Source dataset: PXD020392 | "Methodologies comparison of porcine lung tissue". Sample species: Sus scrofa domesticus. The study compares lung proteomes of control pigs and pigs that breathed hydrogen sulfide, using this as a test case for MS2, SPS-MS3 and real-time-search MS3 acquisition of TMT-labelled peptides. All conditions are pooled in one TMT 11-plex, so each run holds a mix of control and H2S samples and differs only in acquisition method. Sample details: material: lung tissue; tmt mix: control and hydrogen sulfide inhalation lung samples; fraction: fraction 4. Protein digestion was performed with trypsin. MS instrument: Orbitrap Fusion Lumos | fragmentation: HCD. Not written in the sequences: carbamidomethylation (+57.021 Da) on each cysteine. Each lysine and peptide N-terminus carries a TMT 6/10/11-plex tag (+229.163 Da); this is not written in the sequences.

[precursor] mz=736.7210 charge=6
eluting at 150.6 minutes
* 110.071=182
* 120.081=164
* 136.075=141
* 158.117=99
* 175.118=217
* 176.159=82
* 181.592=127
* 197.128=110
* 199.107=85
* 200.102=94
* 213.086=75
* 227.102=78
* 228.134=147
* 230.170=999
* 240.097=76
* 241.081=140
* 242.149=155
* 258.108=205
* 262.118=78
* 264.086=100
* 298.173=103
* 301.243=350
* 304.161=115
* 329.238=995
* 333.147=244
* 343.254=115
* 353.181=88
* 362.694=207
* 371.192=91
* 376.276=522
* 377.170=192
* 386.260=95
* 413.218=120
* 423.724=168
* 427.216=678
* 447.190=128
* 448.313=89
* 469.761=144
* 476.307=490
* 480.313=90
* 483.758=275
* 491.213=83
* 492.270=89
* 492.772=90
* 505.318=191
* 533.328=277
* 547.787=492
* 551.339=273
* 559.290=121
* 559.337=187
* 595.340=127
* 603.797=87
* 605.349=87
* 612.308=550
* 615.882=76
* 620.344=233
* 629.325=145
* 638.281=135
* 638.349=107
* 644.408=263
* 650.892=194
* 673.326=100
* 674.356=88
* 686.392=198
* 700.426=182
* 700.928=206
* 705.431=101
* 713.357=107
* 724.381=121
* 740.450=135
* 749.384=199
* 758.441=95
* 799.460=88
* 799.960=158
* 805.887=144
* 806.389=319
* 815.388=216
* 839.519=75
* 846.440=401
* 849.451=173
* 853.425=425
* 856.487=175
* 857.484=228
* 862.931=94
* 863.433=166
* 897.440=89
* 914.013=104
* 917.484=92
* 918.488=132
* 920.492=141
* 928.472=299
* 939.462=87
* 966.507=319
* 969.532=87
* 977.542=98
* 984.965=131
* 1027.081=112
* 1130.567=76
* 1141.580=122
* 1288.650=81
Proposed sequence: LHDEEIQELQAQIQEQHVQIDM[+15.9949]DVSKPDLTAALR - highly likely
Elemental formula: C184[13C]8H314N50[15N]2O64S
Calculated monoisotopic mass: 4414.2844 Da
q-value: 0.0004
Neutral mass: 4414.282 Da
Residues the ladder does not order: L9-D23, S25-K26, P27-D28, L29-L33
Annotated peaks: 110.07 [immonium H]; 175.12 [y1]; 230.17 [tag ion]; 298.17 [b3++]; 343.25 [b1]; 353.18 [internal-EIQ-H2O]; 362.69 [b4++]; 371.19 [internal-EIQ]; 427.22 [b5++]; 480.31 [b2]; 483.76 [b6++]; 547.79 [b7++]; 595.34 [b3]; 603.80 [b8-NH3++]; 612.31 [b8++]; 644.41 [y6]; 650.89 [y10++]; 700.43 [y11++]; 700.93 [y11++ iso1]; 724.38 [b4]; 853.43 [b5]; 856.49 [y8]; 966.51 [b6]